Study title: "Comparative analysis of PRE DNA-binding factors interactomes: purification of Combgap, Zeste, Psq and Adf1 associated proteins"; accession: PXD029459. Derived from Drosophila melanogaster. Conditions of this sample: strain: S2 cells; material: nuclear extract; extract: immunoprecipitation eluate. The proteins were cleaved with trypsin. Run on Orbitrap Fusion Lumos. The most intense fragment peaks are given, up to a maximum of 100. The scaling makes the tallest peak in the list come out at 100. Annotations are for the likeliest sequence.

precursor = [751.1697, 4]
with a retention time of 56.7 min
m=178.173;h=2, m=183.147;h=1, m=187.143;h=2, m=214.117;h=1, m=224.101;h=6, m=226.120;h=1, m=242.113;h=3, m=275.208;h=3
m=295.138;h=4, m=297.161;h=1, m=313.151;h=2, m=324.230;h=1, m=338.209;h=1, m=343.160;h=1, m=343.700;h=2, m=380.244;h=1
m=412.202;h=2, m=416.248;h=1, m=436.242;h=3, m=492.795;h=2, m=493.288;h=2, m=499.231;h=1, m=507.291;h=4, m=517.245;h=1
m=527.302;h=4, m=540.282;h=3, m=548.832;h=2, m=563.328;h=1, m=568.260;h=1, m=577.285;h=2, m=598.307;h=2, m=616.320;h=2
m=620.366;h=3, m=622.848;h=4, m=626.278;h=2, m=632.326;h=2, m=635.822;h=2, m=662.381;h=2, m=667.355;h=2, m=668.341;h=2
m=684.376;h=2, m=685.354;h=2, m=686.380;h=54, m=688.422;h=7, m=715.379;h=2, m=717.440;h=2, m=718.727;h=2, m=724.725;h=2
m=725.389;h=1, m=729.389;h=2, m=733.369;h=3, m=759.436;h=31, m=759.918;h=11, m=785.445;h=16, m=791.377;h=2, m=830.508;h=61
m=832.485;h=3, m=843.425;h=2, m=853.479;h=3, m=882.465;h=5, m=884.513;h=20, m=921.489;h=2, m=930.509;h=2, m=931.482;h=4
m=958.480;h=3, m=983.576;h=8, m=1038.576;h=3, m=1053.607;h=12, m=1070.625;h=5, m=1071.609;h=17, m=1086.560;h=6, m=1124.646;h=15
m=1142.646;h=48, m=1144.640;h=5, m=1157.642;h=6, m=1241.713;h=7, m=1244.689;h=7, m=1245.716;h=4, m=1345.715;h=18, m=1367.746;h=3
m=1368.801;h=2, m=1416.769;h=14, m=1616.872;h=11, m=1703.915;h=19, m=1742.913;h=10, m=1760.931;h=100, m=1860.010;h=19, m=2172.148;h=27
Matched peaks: [(275.208, "y2 +KK"), (686.380, "y7"), (343.700, "y7++"), (785.445, "y8 +V"), (884.513, "y9 +V"), (983.576, "y10 +V"), (1070.625, "y11 +S"), (1157.642, "y12 +S"), (1244.689, "y13 +S"), (622.848, "y13++"), (1345.715, "y14 +T"), (1416.769, "y15 +A"), (1616.872, "y17 +VT"), (1703.915, "y18 +S"), (1760.931, "y19 +G"), (1860.010, "y20 +V"), (930.509, "y20++"), (2172.148, "y24"), (1086.560, "y24++"), (724.725, "y24+++"), (324.230, "b3 +LPL"), (830.508, "b9"), (1071.609, "b12 +PGS"), (1142.646, "b13 +A"), (1241.713, "b14 +V"), (527.302, "y11-NH3++"), (1742.913, "y19-H2O"), (921.489, "y20-H2O++"), (1053.607, "b12-H2O"), (1124.646, "b13-H2O"), (1367.746, "b16-H2O"), (183.147, "a2"), (224.101, "internal PGS-H2O"), (226.120, "internal APG"), (242.113, "internal PGS"), (313.151, "internal APGS"), (507.291, "internal PPGLAA")]
Plausible peptides:
#1 LPLPPGLAAPGSAVGSVTATSSSVVVPGAADKK (prob. 0.99)
Mods: none | Molecular formula: C133H225N35O43 | Calculated monoisotopic mass: 3000.6496 Da | Intensity explained: 78% | Backbone bonds with an ion: 17 of 32 | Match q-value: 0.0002 | Source protein: LP18708p (nocte, Q9W2U7)